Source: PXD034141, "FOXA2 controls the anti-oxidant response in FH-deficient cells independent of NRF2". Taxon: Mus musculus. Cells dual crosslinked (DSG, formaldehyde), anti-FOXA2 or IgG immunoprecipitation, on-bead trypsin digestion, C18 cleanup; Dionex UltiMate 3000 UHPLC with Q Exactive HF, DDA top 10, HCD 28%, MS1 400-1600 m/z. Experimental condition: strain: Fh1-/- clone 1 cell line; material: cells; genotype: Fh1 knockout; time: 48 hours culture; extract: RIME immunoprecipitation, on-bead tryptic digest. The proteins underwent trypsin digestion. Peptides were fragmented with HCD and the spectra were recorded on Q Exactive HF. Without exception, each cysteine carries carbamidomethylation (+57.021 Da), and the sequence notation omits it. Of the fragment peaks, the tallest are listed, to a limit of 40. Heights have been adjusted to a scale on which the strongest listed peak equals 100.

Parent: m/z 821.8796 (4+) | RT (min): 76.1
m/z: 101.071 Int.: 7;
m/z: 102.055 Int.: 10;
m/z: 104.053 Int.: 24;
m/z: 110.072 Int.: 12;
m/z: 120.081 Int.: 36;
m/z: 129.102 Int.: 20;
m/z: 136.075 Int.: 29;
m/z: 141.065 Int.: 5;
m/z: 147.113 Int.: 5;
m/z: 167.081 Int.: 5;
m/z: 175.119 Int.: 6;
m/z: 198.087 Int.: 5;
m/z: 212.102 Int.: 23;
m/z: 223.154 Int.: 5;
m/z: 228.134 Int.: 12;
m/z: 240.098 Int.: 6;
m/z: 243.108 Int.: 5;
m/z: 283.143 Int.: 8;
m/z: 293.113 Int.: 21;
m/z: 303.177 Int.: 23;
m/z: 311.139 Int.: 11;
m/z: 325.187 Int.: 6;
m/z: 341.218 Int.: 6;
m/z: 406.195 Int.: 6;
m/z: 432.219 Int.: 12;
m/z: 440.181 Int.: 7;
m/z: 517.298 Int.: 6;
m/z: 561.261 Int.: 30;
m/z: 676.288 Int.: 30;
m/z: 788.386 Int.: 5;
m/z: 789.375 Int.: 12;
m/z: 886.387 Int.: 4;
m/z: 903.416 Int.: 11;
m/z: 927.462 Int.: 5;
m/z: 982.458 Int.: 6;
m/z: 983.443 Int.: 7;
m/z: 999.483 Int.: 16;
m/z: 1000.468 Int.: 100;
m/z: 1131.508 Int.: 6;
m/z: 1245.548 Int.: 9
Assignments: 175.12 [y(1) +R] | 303.18 [y(2) +Q] | 432.22 [y(3) +E] | 561.26 [y(4) +E] | 676.29 [y(5) +N(deam)] | 789.38 [y(6) +L] | 903.42 [y(7) +N] | 1000.47 [y(8) +P] | 1131.51 [y(9) +M] | 1245.55 [y(10) +N] | 886.39 [y(7)-NH3] | 982.46 [y(8)-H2O] | 983.44 [y(8)-NH3] | 212.10 [internal PN] | 228.13 [internal LN] | 243.11 [internal QN] | 283.14 [internal FY-CO] | 293.11 [internal YE] | 311.14 [internal FY] | 325.19 [internal PNL] | 341.22 [internal ILN] | 406.20 [internal YEI] | 440.18 [internal FYE] | 101.07 [imm Q] | 102.06 [imm E] | 104.05 [imm M] | 120.08 [imm F] | 136.08 [imm Y]
Candidates:
1) ADNNFNKEQQNAFYEILNMPNLN(deam)EEQR | probable, 90%
Mods: deamidation on N23 | Formula: C140H210N40O50S | Calculated monoisotopic mass: 3283.4840 Da | Mass error: +1.6 ppm | Explained intensity: 83% | Backbone bonds with an ion: 10 of 26 | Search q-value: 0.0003 | Protein: Immunoglobulin G-binding protein A (spa, P38507)